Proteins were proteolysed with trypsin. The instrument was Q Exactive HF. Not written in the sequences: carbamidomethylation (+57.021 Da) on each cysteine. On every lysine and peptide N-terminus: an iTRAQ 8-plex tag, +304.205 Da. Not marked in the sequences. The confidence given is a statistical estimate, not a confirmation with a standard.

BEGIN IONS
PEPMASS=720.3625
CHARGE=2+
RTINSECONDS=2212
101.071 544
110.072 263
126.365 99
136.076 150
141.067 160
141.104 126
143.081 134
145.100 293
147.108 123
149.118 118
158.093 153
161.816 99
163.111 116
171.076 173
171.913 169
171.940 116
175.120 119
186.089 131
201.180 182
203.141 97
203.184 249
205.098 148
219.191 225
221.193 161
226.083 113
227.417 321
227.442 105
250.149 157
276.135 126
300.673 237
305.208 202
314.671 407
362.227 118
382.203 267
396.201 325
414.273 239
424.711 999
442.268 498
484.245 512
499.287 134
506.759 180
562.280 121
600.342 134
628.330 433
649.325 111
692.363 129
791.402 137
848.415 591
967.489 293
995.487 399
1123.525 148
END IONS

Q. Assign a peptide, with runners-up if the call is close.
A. HGEYGFQNAL
Confidence in the match: 99%

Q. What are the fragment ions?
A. 101.071 is immonium Q, 110.072 is immonium H, 136.076 is immonium Y, 203.141 is y2, 414.273 is a1, 424.711 is b5++, 442.268 is b1, 499.287 is b2, 562.280 is b7++, 600.342 is a3, 628.330 is b3, 649.325 is y6, 791.402 is b4, 848.415 is b5, 967.489 is a6, 995.487 is b6, 1123.525 is b7